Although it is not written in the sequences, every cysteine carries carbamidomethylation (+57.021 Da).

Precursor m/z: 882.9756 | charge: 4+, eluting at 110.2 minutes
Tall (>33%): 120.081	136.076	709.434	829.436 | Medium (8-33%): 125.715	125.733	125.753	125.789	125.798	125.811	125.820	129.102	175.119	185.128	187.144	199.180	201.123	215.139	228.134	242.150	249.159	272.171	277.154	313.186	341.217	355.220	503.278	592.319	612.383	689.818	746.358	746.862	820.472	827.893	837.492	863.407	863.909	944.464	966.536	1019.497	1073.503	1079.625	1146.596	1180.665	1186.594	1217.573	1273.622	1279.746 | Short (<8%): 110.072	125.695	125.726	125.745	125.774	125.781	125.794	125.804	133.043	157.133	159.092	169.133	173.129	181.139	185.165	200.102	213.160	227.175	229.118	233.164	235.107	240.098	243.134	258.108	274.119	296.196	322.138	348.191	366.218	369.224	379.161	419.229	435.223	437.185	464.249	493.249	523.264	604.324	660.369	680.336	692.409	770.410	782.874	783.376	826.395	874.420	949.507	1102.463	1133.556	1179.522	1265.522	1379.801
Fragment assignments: 175.119 y1 +R | 612.383 y5 | 709.434 y6 +P | 355.220 y6++ | 837.492 y7 +Q | 966.536 y8 +E | 1079.625 y9 +L | 1180.665 y10 +T | 1279.746 y11 +V | 277.154 b2 +YL | 437.185 b3 +C | 1179.522 b9 | 689.818 b11++ +QA | 746.358 b12++ +L | 827.893 b13++ +Y | 863.407 b14++ +A | 1019.497 b17++ +LQA | 692.409 y6-NH3 | 820.472 y7-NH3 | 949.507 y8-NH3 | 249.159 a2 | 313.186 LQA internal | 341.217 NLL internal | 348.191 ALY internal | 419.229 ALYA internal | 133.043 Imm-C(cam) | 136.076 Imm-Y | 746.862 b12++ 13C | 863.909 b14++ 13C
Ranking: {"YLCDEQKELQALYALQALVVTLEQPPNLLR": "high, 99%"}
PTMs: only the fixed ones; Error: +1.0 ppm; Matched intensity: 41%; Source protein: Eukaryotic translation initiation factor 4 gamma 1 (EIF4G1, Q04637); Species: Homo sapiens; Precursor neutral mass: 3527.873 Da; Stretches of unproven order: Y1-L2, D4-L9, Q10-A11, L15-A17, L18-V19, P26-L29

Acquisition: Sample origin: Homo sapiens. Proteolysis was carried out with trypsin. The data were collected using HCD fragmentation.